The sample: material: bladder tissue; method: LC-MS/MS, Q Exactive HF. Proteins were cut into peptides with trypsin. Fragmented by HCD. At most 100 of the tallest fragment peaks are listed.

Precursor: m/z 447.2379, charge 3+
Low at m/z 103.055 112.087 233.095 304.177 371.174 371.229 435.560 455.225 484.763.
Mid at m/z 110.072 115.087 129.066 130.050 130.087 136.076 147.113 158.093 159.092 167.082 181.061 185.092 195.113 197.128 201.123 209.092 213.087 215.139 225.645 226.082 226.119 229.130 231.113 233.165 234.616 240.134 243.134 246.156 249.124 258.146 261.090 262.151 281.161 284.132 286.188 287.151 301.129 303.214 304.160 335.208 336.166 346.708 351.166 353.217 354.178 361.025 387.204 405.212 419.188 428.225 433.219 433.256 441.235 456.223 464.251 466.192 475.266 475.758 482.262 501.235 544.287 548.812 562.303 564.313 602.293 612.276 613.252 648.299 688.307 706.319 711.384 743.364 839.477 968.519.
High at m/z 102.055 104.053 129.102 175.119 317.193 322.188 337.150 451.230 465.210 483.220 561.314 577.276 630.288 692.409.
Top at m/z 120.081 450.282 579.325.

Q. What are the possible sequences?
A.
  ENKEFLEFRK (0.99)

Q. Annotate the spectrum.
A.
ion	m/z
a1	102.055
immonium R-NH3	112.087
immonium F	120.081
y1-H2O	129.102
y1-NH3	130.087
y1	147.113
internal LE-CO	215.139
y3++	225.645
b2-H2O	226.082
internal KE-H2O	240.134
internal LE	243.134
internal KE	258.146
y4-H2O++	281.161
y2-NH3	286.188
y2	303.214
internal FR	304.177
y5++	346.708
b3-H2O	354.178
internal KEF-H2O	387.204
internal KEF	405.212
internal EFR	433.219
y3-NH3	433.256
p-H2O+++	441.235
y3	450.282
y7-H2O++	475.758
b4-H2O	483.220
y7++	484.763
b4	501.235
y8++	548.812
y4-H2O	561.314
y4-NH3	562.303
y4	579.325
b5-H2O	630.288
b5	648.299
y5	692.409
y6	839.477
y7	968.519

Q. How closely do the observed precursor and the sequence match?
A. The calculated m/z equals 447.2383; accordingly, the error equals -1.0 ppm.